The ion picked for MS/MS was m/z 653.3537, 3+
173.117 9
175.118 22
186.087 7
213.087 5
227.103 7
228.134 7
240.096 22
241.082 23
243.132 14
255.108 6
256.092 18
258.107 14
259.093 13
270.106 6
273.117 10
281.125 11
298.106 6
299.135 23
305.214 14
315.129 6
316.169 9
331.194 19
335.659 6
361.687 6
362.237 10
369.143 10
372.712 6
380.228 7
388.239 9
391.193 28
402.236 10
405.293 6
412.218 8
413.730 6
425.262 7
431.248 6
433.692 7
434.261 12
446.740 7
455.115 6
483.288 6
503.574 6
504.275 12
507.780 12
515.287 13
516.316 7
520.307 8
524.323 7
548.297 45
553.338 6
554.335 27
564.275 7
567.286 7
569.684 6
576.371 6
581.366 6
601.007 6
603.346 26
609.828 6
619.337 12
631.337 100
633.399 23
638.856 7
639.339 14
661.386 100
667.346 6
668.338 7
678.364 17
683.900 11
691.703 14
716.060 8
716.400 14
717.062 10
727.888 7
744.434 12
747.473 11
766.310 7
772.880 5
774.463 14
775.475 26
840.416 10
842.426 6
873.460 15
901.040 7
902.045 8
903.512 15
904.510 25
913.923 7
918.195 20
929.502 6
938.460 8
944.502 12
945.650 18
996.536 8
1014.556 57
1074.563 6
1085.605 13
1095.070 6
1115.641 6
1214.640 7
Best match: [+304.2071]-GPGDLEAPSNLVISER
Conf.: very strong, 99%
Molecular formula: C78[13C]7H141N21[15N]2O29; Calculated mass: 1957.0441 Da; Share of listed intensity explained: 30%; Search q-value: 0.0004; Taxon: Homo sapiens
Annotation:
175.12: y1
391.19: y3
504.28: y4
603.35: y5
1014.56: y9
507.78: y9++
1085.61: y10
1214.64: y11
362.24: b1
516.32: b3
631.34: b4
744.43: b5
873.46: b6
944.50: b7
996.54: y9-H2O
270.11: int(PGD)
281.13: int(PSN-H2O)
299.14: int(PSN)
412.22: int(PSNL)
305.21: cleaved tag

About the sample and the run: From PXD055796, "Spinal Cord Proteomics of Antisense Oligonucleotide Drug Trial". Organism of origin: Homo sapiens. Sample details: run type: fraction series; material: spinal cord tissue; extract: high-pH reversed-phase peptide fraction; fraction: 56. Digestion: trypsin. Setup: Orbitrap Astral, HCD.